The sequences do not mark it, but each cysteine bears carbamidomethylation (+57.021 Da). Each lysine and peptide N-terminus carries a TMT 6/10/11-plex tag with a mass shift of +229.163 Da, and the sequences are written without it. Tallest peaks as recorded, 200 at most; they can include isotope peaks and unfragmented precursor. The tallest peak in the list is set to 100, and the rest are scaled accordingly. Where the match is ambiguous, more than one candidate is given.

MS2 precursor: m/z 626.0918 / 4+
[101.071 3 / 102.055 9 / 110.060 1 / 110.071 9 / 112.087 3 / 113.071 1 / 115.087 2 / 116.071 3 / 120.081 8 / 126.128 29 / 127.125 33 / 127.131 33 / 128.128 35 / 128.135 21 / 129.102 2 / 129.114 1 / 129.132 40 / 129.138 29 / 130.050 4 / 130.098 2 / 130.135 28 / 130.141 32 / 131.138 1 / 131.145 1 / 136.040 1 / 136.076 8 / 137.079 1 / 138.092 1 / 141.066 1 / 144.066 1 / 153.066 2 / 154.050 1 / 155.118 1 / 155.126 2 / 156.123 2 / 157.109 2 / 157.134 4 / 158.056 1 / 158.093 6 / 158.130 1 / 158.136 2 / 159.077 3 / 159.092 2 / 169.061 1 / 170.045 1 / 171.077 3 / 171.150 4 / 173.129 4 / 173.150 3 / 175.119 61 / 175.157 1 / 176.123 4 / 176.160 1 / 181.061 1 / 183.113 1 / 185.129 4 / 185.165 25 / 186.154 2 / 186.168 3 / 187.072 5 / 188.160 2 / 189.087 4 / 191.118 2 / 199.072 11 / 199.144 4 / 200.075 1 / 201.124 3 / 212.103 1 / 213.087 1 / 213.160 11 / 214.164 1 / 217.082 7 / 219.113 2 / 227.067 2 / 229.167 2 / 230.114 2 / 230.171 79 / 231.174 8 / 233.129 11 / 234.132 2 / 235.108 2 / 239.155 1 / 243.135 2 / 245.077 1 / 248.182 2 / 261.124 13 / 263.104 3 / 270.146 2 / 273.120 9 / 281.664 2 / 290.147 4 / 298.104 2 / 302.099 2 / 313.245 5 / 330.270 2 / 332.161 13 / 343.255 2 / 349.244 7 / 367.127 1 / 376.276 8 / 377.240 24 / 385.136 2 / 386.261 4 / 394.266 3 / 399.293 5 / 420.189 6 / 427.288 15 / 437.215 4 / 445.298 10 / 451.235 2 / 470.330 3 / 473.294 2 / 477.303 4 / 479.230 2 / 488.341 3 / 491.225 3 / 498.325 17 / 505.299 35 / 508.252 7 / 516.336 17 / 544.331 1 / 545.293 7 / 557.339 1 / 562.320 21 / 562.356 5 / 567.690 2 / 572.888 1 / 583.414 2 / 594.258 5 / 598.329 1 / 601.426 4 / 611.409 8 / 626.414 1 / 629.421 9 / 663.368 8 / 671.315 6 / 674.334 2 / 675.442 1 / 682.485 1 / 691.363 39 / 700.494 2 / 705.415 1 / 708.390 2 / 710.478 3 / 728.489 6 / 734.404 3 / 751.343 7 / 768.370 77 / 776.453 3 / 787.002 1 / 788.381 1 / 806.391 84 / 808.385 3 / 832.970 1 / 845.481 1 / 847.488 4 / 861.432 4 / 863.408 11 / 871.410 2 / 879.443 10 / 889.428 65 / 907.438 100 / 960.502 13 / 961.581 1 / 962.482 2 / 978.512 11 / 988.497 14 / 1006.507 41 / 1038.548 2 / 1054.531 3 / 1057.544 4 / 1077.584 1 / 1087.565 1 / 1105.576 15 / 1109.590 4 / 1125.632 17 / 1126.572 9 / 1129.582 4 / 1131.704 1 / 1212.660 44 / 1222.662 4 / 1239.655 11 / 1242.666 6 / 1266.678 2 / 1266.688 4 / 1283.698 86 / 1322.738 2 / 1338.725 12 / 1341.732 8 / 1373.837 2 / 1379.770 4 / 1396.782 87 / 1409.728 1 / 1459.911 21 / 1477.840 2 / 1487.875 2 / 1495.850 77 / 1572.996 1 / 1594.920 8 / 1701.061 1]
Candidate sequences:
#1 FQGEDTVVIASKPYAFDR, probability 99%
Formula: C109[13C]8H179N25[15N]2O33
Error: +0.5 ppm
Matched intensity: 84%
Backbone bonds with an ion: 17 of 17
Protein: Kinesin-1 heavy chain (KIF5B, P33176)
Position in protein: 33-50
Protein's organism: Homo sapiens
Labelled peaks:
- Imm-Q, 101.07
- Imm-E, 102.06
- Imm-R-NH3, 112.09
- Imm-F, 120.08
- reporter, 126.13
- reporter, 127.13
- reporter, 127.13
- reporter, 128.13
- reporter, 128.14
- Imm-R, 129.11
- reporter, 129.13
- reporter, 129.14
- reporter, 130.14
- reporter, 130.14
- reporter, 131.14
- reporter, 131.15
- Imm-Y, 136.08
- Imm-Y M+1, 137.08
- internal-AS-H2O, 141.07
- y1-H2O, 157.11
- internal-IA-CO, 157.13
- y1-NH3, 158.09
- internal-AS, 159.08
- internal-GE-H2O, 169.06
- internal-VV-CO, 171.15
- internal-TV-CO, 173.13
- y1, 175.12
- y1 M+1, 176.12
- internal-TV-H2O, 183.11
- internal-IA, 185.13
- internal-VI-CO, 185.17
- internal-VI-CO M+1, 186.17
- internal-GE, 187.07
- internal-DT-CO, 189.09
- internal-DT-H2O, 199.07
- internal-VV, 199.14
- internal-DT-H2O M+1, 200.08
- internal-TV, 201.12
- internal-VI, 213.16
- internal-VI M+1, 214.16
- internal-DT, 217.08
- y3 2+, 219.11
- internal-ED-H2O, 227.07
- intact tag, 230.17
- intact tag M+1, 231.17
- internal-PY-CO, 233.13
- internal-PY-CO M+1, 234.13
- internal-YA, 235.11
- internal-ED, 245.08
- internal-PY, 261.12
- internal-FD, 263.10
- y2-NH3, 273.12
- y2, 290.15
- internal-GED, 302.10
- internal-PYA, 332.16
- a1, 349.24
- b1, 377.24
- y3-NH3, 420.19
- internal-SK-H2O, 427.29
- y3, 437.22
- internal-SK, 445.30
- a2, 477.30
- internal-PYAF, 479.23
- y4-NH3, 491.23
- internal-ASK-H2O, 498.33
- b2, 505.30
- y4, 508.25
- internal-ASK, 516.34
- b3-NH3, 545.29
- b3, 562.32
- internal-PYAFD, 594.26
- internal-IASK, 629.42
- a4, 663.37
- y5, 671.32
- b4-NH3, 674.33
- b4, 691.36
- internal-SKPY, 705.42
- y6-NH3, 751.34
- y6, 768.37
- b5-H2O, 788.38
- b5, 806.39
- a6, 879.44
- b6-H2O, 889.43
- b6, 907.44
- a7, 978.51
- b7-H2O, 988.50
- b7, 1006.51
- a8, 1077.58
- b8-H2O, 1087.57
- b8, 1105.58
- y7, 1125.63
- y8, 1212.66
- y9-NH3, 1266.68
- y9, 1283.70
- y10, 1396.78
- y11-H2O, 1477.84
- y11, 1495.85
- y12, 1594.92

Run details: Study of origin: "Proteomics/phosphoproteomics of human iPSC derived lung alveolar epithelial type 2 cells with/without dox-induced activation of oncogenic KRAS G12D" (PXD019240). Sample from Homo sapiens. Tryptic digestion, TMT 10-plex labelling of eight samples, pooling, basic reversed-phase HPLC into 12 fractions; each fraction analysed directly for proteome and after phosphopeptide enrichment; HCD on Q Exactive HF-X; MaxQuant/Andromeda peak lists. Experimental condition: strain: iPSC line with NKX2-1 GFP and SFTPC tdTomato reporters; material: iPSC-derived alveolar epithelial type 2 cells; genotype: doxycycline-inducible KRAS G12D in AAVS1; extract: whole proteome; tmt mix: doxycycline vs vehicle. Digestion of the proteins employed trypsin. Instrument = Q Exactive HF-X. Fragments with a clear isotope pattern were recalculated as singly charged ions.